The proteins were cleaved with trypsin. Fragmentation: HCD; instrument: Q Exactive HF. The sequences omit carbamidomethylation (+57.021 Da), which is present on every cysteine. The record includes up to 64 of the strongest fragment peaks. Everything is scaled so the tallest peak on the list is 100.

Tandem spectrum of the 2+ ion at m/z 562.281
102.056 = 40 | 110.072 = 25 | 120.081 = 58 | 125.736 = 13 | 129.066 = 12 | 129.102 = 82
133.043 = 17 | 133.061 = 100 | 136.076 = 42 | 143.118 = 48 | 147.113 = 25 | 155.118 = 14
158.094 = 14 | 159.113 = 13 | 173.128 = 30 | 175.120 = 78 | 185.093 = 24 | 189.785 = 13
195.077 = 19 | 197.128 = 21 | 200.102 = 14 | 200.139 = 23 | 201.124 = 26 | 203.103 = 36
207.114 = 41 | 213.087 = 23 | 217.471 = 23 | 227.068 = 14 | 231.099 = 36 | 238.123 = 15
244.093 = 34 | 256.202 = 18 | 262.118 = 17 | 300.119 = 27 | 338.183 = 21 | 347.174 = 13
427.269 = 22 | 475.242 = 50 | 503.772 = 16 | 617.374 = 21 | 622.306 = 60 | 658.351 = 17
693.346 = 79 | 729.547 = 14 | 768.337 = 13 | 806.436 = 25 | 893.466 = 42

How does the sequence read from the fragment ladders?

The uncharged mass of the precursor at m/z 562.281 (2+) is 1122.547 Da.

Start at 19.018 (water plus a proton) and follow the y series from the C-terminus:
y1 175.120: +156.102 = R
y2 338.183: +163.063 = Y
y3 475.242: +137.059 = H
y4 622.306: +147.064 = F
y5 693.346: +71.040 = A
y6 806.436: +113.090 = L/I
y7 893.466: +87.030 = S
Intact peptide (MH+) less the final y ion: 230.09 = a mass that would fit E + T

Partial sequence: <gap 230.09>SLAFHYR. Mass does not tell L from I, so L stands for either.

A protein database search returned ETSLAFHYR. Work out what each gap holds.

ET accounts for the 230.09 gap (calc. 230.090).
Whole peptide: calculated 1122.546 Da, measured 1122.547.

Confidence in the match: high
Peak annotations:
102.056  a1
110.072  immonium H
120.081  immonium F
136.076  immonium Y
158.094  y1-17
173.128  internal SL-28
175.120  y1
201.124  internal SL
203.103  a2
213.087  b2-18
231.099  b2
300.119  b3-18
338.183  y2
347.174  y5(2+)
475.242  y3
622.306  y4
693.346  y5
806.436  y6
893.466  y7